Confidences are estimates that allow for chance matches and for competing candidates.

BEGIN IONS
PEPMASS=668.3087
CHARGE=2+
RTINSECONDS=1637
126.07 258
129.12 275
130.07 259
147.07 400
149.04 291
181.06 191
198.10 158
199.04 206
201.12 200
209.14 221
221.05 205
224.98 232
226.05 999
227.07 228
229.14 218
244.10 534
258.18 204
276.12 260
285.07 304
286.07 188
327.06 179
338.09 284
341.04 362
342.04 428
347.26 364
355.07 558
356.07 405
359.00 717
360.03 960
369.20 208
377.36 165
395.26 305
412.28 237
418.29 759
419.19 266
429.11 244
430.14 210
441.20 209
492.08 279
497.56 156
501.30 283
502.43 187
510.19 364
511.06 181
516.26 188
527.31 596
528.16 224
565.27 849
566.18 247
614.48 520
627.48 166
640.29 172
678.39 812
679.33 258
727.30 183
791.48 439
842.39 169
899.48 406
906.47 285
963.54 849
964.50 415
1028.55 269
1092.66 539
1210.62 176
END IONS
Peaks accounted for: 147.07 [y1] | 276.12 [y2] | 347.26 [y3] | 418.29 [y4] | 565.27 [y5] | 678.39 [y6] | 791.48 [y7] | 906.47 [y8] | 963.54 [y9] | 1092.66 [y10] | 244.10 [b2] | 129.12 [y1-H2O] | 258.18 [y2-H2O] | 226.05 [b2-H2O] | 355.07 [b3-H2O] | 412.28 [b4-H2O] | 527.31 [b5-H2O] | 640.29 [b6-H2O] | 419.19 [y4 13C] | 566.18 [y5 13C] | 679.33 [y6 13C] | 964.50 [y9 13C]
Hits:
1. ENEGDLLM(ox)AAEK 99%
Modified residues: oxidation on M8 | Elemental formula: C54H90N14O23S | Calculated mass: 1334.6024 Da | Precursor error: +0.3 ppm | Intensity explained: 47% | Bond coverage: 10 of 11 | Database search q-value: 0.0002 | Source protein: Riboflavin biosynthesis protein RibBA (ribBA, B8I3K8) | Protein positions: 28-39 | Observed mass: 1334.603 Da | Order not fixed by the main ion series: E1-N2

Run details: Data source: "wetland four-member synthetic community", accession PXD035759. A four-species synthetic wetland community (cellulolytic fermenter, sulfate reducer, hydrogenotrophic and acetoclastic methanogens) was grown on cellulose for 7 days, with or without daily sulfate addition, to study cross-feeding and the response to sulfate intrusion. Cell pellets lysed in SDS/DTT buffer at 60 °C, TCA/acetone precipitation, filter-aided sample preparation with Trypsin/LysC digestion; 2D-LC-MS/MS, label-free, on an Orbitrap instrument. Sample details: organism: Ruminiclostridium cellulolyticum + Desulfovibrio vulgaris + Methanospirillum hungatei + Methanosaeta concilii; strain: H10 + Hildenborough + JF-1 + GP6; material: cells (quad-culture cell pellet); medium: modified VM medium with 10 g/L cellulose. Digested with trypsin. Acquisition: HCD on LTQ Orbitrap Elite. Expect fragment mass errors of up to 0.5 m/z.